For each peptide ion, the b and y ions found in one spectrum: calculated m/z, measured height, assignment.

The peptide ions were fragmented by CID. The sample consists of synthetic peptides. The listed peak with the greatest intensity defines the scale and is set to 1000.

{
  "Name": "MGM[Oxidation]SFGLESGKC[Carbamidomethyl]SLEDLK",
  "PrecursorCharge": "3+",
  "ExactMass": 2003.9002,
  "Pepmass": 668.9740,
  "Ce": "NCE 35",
  "moz": [260.197, 336.105, 375.224, 423.137, 432.710, 496.758, 504.266, 525.268, 568.784, 570.205, 571.254, 617.350, 627.227, 633.306, 651.270, 689.848, 704.383, 718.359, 740.311, 751.328, 791.893, 815.849, 835.409, 864.413, 869.353, 873.363, 908.926, 929.905, 937.437, 1013.407, 1136.562, 1141.502],
  "intensity": [100, 40, 20, 20, 10, 20, 30, 30, 90, 60, 10, 30, 20, 110, 240, 30, 40, 400, 30, 20, 310, 20, 820, 130, 30, 240, 400, 40, 1000, 10, 20, 10],
  "ann": ["y(2)", "b(3)", "y(3)", "b(4)", "y(7)^2", "y(8)^2", "y(4)", "y(9)^2", "y(10)^2", "b(5)", "b(11)^2", "y(5)", "b(6)", "y(11)^2", "b(12)^2", "y(12)^2", "y(6)", "y(13)^2", "b(7)", "b(14)^2", "y(14)^2", "b(15)^2", "y(15)^2", "y(7)", "b(8)", "b(16)^2", "y(16)^2", "b(17)^2", "y(17)^2", "b(10)", "y(10)", "b(11)"]
}

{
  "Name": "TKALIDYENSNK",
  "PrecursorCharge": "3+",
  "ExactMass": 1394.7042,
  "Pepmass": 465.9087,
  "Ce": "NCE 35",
  "moz": [147.113, 230.150, 231.619, 261.156, 264.181, 296.140, 301.187, 321.695, 348.188, 377.672, 403.226, 414.271, 435.185, 462.231, 491.727, 524.769, 527.355, 548.269, 568.285, 583.788, 591.273, 642.382, 647.836, 754.337, 805.445, 869.364, 934.488],
  "intensity": [32, 145, 97, 97, 129, 113, 32, 645, 226, 1000, 597, 371, 855, 65, 274, 177, 709, 32, 210, 242, 774, 693, 32, 339, 145, 210, 32],
  "ann": ["y(1)", "b(2)", "y(4)^2", "y(2)", "b(5)^2", "y(5)^2", "b(3)", "b(6)^2", "y(3)", "y(6)^2", "b(7)^2", "b(4)", "y(7)^2", "y(4)", "y(8)^2", "b(9)^2", "b(5)", "y(9)^2", "b(10)^2", "y(10)^2", "y(5)", "b(6)", "y(11)^2", "y(6)", "b(7)", "y(7)", "b(8)"]
}

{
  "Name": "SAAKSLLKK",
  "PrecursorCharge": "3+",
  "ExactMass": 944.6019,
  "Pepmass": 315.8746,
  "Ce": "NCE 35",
  "moz": [147.113, 159.076, 194.650, 230.114, 251.192, 275.208, 279.666, 294.708, 358.755, 388.292, 394.274, 400.255, 429.792, 445.241, 501.376, 558.325, 588.408],
  "intensity": [70, 170, 20, 10, 20, 40, 30, 80, 80, 100, 1000, 40, 310, 10, 20, 20, 50],
  "ann": ["y(1)", "b(2)", "y(3)^2", "b(3)", "y(4)^2", "y(2)", "b(6)^2", "y(5)^2", "y(6)^2", "y(3)", "y(7)^2", "b(8)^2", "y(8)^2", "b(5)", "y(4)", "b(6)", "y(5)"]
}

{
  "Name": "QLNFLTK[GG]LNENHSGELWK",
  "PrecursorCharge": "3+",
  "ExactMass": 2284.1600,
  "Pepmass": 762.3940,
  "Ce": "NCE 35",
  "moz": [242.150, 288.163, 316.674, 333.192, 356.193, 360.190, 428.719, 446.276, 480.269, 485.741, 503.261, 550.262, 575.319, 593.833, 607.283, 616.345, 632.340, 658.354, 663.826, 715.375, 717.393, 719.372, 783.905, 784.894, 827.421, 835.418, 856.431, 891.960, 920.453, 959.531, 965.495, 970.474, 976.995, 1022.516, 1070.035, 1072.615, 1079.058, 1099.517, 1186.658, 1213.560, 1326.644],
  "intensity": [30, 20, 30, 80, 70, 20, 70, 130, 10, 830, 40, 100, 30, 20, 490, 60, 150, 20, 430, 60, 90, 530, 20, 430, 410, 1000, 120, 600, 40, 70, 440, 130, 100, 330, 80, 50, 80, 60, 20, 70, 20],
  "ann": ["b(2)", "y(4)^2", "y(5)^2", "y(2)", "b(3)", "y(6)^2", "y(7)^2", "y(3)", "b(7)^2", "y(8)^2", "b(4)", "y(9)^2", "y(4)", "b(9)^2", "y(10)^2", "b(5)", "y(5)", "b(10)^2", "y(11)^2", "b(11)^2", "b(6)", "y(6)", "b(12)^2", "y(12)^2", "b(13)^2", "y(13)^2", "y(7)", "y(14)^2", "b(15)^2", "b(7)", "y(15)^2", "y(8)", "b(16)^2", "y(16)^2", "b(17)^2", "b(8)", "y(17)^2", "y(9)", "b(9)", "y(10)", "y(11)"]
}

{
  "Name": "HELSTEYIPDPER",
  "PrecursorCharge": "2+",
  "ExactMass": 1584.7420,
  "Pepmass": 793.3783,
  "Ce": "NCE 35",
  "moz": [267.109, 363.693, 380.193, 401.214, 430.693, 445.224, 467.225, 487.235, 516.241, 560.269, 568.273, 613.294, 641.801, 697.315, 706.322, 724.849, 726.378, 860.378, 889.441, 973.463, 1018.484, 1070.515, 1119.532, 1185.542, 1206.564, 1319.648, 1411.638, 1448.690],
  "intensity": [254, 48, 63, 889, 32, 16, 48, 48, 32, 48, 48, 968, 16, 302, 111, 95, 206, 270, 365, 1000, 159, 32, 127, 889, 397, 619, 48, 79],
  "ann": ["b(2)", "y(6)^2", "b(3)", "y(3)", "b(7)^2", "y(7)^2", "b(4)", "b(8)^2", "y(4)", "y(9)^2", "b(5)", "y(5)", "b(11)^2", "b(6)", "b(12)^2", "y(12)^2", "y(6)", "b(7)", "y(7)", "b(8)", "y(8)", "b(9)", "y(9)", "b(10)", "y(10)", "y(11)", "b(12)", "y(12)"]
}

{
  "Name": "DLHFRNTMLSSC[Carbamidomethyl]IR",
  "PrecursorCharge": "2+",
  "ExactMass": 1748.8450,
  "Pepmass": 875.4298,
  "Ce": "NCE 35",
  "moz": [366.177, 513.246, 535.266, 622.298, 669.347, 692.845, 731.832, 735.382, 761.374, 783.390, 788.374, 817.916, 866.422, 967.470, 1015.478, 1081.513, 1128.562, 1215.594, 1575.741],
  "intensity": [30, 20, 10, 30, 20, 30, 10, 30, 30, 10, 10, 1000, 240, 30, 20, 80, 30, 20, 20],
  "ann": ["b(3)", "b(4)", "y(4)", "y(5)", "b(5)", "y(11)^2", "b(12)^2", "y(6)", "y(12)^2", "b(6)", "b(13)^2", "y(13)^2", "y(7)", "y(8)", "b(8)", "y(9)", "b(9)", "b(10)", "b(13)"]
}